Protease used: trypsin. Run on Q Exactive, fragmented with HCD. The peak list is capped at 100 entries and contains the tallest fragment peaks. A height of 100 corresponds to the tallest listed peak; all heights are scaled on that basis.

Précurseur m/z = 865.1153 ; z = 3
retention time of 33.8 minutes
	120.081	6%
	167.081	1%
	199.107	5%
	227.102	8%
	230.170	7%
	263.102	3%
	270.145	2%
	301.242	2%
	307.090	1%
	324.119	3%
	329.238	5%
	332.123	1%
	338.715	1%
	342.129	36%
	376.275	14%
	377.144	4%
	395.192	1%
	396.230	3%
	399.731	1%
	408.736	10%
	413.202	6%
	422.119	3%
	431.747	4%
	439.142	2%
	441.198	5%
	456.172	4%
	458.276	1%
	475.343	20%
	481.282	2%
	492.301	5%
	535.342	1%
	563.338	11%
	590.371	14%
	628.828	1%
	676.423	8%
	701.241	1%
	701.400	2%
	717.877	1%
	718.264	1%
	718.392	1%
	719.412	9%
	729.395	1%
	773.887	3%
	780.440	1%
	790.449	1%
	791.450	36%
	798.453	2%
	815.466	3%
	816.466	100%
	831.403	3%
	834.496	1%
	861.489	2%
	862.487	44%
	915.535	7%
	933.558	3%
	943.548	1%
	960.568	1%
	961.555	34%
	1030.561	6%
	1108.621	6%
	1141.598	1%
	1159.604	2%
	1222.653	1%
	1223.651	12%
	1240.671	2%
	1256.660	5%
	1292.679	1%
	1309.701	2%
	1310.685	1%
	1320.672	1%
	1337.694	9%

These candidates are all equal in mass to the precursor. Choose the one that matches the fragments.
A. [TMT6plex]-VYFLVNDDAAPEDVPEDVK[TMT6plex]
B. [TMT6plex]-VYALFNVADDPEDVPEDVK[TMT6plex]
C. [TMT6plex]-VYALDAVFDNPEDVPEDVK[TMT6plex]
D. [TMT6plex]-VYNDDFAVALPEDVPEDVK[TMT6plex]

The peptide is [TMT6plex]-VYALDAVFDNPEDVPEDVK[TMT6plex] (C). The counts of b and y ions that match are 15 for A, 18 for B, 22 for C and 15 for D.

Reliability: 99%
Peak assignments:
376.275	y1
475.343	y2
590.371	y3
719.412	y4
816.466	y5
408.736	y5(2+)
915.535	y6
458.276	y6(2+)
1030.561	y7
1159.604	y8
1256.660	y9
628.828	y9(2+)
329.238	b1
492.301	b2
563.338	b3
676.423	b4
791.450	b5
862.487	b6
961.555	b7
1108.621	b8
1223.651	b9
1337.694	b10
701.400	y4-H2O
798.453	y5-H2O
399.731	y5-H2O(2+)
1141.598	y8-H2O
943.548	b7-H2O
1320.672	b10-NH3
301.242	a1
535.342	a3
834.496	a6
933.558	a7
1309.701	a10
199.107	PE-CO internal
227.102	PE internal
263.102	FD internal
324.119	PED-H2O internal
342.129	PED internal
377.144	FDN internal
441.198	PEDV internal
456.172	DNPE internal
120.081	imm. F
230.170	intact tag